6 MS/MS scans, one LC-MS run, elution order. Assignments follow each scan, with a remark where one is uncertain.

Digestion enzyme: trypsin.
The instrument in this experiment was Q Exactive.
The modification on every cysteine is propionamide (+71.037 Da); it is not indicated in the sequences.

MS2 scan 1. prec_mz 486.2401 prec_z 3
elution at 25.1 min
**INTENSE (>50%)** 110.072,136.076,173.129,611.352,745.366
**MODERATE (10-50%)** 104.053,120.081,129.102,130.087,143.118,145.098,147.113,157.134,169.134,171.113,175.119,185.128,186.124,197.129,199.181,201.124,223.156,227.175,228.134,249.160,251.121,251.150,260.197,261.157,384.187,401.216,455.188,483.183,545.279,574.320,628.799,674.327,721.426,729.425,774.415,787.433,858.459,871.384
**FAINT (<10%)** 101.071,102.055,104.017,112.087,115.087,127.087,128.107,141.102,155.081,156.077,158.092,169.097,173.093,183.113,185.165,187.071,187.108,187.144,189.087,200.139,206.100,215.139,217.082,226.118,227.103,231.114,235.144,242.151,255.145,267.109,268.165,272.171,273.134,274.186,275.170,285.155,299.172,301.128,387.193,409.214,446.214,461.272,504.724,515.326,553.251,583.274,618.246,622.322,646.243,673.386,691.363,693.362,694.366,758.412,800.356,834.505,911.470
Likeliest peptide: SLSEEHYPLPER
Match confidence: high, 85%
Theoretical neutral mass: 1455.6994 Da
Labelled peaks:
- 102.06: immonium E
- 110.07: immonium H
- 112.09: immonium R-NH3
- 136.08: immonium Y
- 158.09: y1-NH3
- 173.13: a2
- 175.12: y1
- 183.11: b2-H2O
- 201.12: b2
- 384.19: y3-NH3
- 401.22: y3
- 483.18: internal-SEEH
- 611.35: y5
- 628.80: y10^2
- 774.42: y6
- 911.47: y7

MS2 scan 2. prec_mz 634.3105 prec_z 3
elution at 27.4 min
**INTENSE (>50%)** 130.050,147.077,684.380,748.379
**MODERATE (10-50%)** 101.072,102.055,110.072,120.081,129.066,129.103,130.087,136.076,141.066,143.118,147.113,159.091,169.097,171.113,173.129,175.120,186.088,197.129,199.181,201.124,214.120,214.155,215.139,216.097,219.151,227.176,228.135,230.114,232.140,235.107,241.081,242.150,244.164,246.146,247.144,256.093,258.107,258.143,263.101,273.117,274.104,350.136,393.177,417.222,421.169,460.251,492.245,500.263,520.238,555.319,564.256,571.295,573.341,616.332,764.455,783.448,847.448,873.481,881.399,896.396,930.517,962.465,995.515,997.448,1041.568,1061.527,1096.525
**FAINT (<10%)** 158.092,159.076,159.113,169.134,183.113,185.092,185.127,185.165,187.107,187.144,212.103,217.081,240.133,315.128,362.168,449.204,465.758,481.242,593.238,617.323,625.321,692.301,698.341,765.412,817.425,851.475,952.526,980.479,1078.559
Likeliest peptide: not identified

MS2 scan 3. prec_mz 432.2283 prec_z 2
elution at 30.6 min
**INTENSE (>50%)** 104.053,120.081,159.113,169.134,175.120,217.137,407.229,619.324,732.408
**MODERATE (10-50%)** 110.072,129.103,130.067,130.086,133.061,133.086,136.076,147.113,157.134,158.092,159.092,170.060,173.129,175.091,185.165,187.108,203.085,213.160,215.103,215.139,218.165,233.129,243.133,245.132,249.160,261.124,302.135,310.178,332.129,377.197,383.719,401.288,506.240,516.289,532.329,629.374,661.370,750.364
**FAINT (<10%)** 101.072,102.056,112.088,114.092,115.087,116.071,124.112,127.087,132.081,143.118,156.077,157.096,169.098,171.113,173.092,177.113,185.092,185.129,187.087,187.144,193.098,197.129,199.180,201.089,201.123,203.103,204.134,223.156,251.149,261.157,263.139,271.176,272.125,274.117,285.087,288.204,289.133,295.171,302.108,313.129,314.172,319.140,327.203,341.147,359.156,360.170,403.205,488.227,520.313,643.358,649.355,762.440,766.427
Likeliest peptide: MAEMLLR
Match confidence: high, 90%
Theoretical neutral mass: 862.4405 Da
Labelled peaks:
- 102.06: immonium E
- 104.05: immonium M
- 112.09: immonium R-NH3
- 158.09: y1-NH3
- 175.09: a2
- 175.12: y1
- 203.09: b2
- 271.18: y2-NH3
- 288.20: y2
- 332.13: b3
- 401.29: y3
- 532.33: y4
- 643.36: y5-H2O
- 661.37: y5
- 732.41: y6

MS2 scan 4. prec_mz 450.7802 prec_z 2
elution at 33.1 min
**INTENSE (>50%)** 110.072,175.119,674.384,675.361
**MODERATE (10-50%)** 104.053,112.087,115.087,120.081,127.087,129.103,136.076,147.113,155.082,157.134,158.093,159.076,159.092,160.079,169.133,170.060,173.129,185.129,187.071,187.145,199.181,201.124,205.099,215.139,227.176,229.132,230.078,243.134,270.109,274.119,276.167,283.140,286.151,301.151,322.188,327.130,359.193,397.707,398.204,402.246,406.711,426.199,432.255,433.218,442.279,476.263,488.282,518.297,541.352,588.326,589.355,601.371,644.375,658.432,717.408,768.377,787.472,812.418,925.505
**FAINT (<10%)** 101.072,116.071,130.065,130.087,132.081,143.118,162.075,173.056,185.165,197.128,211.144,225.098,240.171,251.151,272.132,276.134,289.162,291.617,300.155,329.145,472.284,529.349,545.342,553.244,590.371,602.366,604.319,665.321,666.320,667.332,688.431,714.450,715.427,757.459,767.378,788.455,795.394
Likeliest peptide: LELLVSAR
Match confidence: moderate, 65%
Could also be: LIIEEKR - very low, 15%; LLGVLETR - very low, 5%
More than one sequence is compatible with the scan.
Labelled peaks under the best match:
- 112.09: immonium R-NH3
- 158.09: y1-NH3
- 175.12: y1
- 215.14: a2
- 229.13: y2-NH3
- 243.13: b2
- 432.26: y4
- 545.34: y5
- 658.43: y6
- 787.47: y7

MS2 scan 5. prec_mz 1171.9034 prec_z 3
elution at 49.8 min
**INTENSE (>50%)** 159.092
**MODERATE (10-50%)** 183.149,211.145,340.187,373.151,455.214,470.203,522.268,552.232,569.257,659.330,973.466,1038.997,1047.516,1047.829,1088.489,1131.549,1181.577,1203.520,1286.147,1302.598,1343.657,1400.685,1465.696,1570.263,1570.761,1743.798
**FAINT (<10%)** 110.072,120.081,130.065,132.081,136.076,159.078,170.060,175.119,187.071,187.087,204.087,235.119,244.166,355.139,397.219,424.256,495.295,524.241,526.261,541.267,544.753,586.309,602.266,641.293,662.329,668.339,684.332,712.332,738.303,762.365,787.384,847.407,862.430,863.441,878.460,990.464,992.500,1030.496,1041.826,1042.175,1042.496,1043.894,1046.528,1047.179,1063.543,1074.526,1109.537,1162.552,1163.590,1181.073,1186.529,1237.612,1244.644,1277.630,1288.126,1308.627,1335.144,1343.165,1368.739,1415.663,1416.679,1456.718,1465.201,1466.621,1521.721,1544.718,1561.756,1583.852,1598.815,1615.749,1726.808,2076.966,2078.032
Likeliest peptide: unidentified

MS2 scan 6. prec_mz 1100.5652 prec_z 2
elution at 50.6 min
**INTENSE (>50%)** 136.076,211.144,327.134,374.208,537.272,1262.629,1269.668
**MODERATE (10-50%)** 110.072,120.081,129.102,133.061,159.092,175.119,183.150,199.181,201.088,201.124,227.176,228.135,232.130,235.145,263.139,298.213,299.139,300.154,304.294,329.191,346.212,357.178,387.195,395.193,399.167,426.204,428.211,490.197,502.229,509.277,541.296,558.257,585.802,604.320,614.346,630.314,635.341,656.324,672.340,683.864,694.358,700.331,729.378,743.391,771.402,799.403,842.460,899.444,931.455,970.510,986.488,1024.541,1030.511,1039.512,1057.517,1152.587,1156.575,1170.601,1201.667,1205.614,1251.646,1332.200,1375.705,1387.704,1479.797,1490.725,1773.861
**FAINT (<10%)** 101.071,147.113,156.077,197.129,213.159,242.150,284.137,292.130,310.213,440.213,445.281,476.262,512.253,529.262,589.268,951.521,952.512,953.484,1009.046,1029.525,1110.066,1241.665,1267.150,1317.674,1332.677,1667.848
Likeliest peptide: LIAEPWDIGPGGYQVGAFPGR
Match confidence: very high, 98%
Theoretical neutral mass: 2199.1113 Da
Labelled peaks:
- 101.07: immonium Q
- 120.08: immonium F
- 136.08: immonium Y
- 159.09: immonium W
- 175.12: y1
- 199.18: a2
- 227.18: b2
- 298.21: b3
- 329.19: y3
- 476.26: y4
- 604.32: y6
- 1205.61: y12
- 1262.63: y13
- 1375.71: y14
- 1773.86: y17